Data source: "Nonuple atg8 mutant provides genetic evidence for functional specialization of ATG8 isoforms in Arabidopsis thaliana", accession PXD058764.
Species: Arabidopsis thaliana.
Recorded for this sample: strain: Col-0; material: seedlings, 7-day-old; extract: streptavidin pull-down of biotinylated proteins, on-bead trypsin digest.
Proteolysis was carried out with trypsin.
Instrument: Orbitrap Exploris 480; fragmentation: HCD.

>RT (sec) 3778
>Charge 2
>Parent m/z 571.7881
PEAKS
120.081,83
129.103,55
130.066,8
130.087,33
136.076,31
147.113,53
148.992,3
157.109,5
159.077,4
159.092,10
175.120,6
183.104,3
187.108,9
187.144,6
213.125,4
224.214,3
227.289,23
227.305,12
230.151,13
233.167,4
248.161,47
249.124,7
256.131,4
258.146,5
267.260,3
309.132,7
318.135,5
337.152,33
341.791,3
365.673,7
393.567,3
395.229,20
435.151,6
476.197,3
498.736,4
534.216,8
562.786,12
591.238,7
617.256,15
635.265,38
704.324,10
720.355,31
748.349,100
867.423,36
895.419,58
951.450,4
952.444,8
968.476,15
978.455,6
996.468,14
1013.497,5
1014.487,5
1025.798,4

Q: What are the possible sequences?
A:
* RC[Methylthio]EVTLFTK	99%

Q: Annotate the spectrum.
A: 147.113 -> y1 +K, 248.161 -> y2 +T, 395.229 -> y3 +F, 435.151 -> b3 +RC[Methylthio]E, 534.216 -> b4 +V, 635.265 -> b5 +T, 318.135 -> b5++, 748.349 -> b6 +L, 895.419 -> b7 +F, 996.468 -> b8 +T, 498.736 -> b8++, 129.103 -> y1-H2O, 130.087 -> y1-NH3, 230.151 -> y2-H2O, 617.256 -> b5-H2O, 309.132 -> b5-H2O++, 365.673 -> b6-H2O++, 978.455 -> b8-H2O, 720.355 -> a6, 867.423 -> a7, 968.476 -> a8, 562.786 -> parent-H2O++, 249.124 -> int FT, 120.081 -> imm(F)

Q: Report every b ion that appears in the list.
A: b3, b4, b5, b6, b7 and b8.

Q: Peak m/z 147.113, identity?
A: The identity of the m/z 147.113 peak is y1: the last residue (K), charge 1+.

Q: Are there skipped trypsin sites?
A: Count: 1. Location: after R1.